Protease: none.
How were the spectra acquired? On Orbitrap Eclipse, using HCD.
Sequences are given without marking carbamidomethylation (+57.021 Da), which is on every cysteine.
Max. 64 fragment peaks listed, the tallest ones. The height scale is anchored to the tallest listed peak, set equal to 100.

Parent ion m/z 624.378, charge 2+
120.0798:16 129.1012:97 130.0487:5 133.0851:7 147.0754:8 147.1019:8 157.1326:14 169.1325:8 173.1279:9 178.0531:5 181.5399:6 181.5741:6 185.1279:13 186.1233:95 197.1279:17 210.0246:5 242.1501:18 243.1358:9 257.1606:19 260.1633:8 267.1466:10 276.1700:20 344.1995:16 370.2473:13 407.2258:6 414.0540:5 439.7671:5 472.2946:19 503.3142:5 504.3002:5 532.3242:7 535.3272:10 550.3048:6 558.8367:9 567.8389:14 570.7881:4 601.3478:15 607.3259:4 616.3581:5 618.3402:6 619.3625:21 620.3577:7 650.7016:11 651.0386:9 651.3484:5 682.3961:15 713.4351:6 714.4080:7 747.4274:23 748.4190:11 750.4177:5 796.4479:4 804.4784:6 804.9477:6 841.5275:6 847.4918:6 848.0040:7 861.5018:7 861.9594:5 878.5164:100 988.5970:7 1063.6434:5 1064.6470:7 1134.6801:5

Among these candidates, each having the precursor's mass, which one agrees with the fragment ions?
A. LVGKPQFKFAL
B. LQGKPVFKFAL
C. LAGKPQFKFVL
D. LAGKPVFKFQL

Option D: LAGKPVFKFQL. b and y ions matched: 3 for A, 4 for B, 10 for C and 17 for D.

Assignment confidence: 0.99
Peak annotations: immonium F (120.0798); a2+ (157.1326); b2+ (185.1279); b3+ (242.1501); y2-NH3+ (243.1358); internal AGK (257.1606); y2+ (260.1633); internal PVF (344.1995); b4+ (370.2473); y3+ (407.2258); y7++ (439.7671); internal KPVF (472.2946); y9++ (532.3242); y4+ (535.3272); b10++ (558.8367); y10++ (567.8389); internal PVFKF (619.3625); y5+ (682.3961); b7+ (713.4351); internal PVFKFQ (747.4274); b8+ (841.5275); y7-NH3+ (861.5018); y7+ (878.5164); b9+ (988.5970); y9+ (1063.6434); y10+ (1134.6801)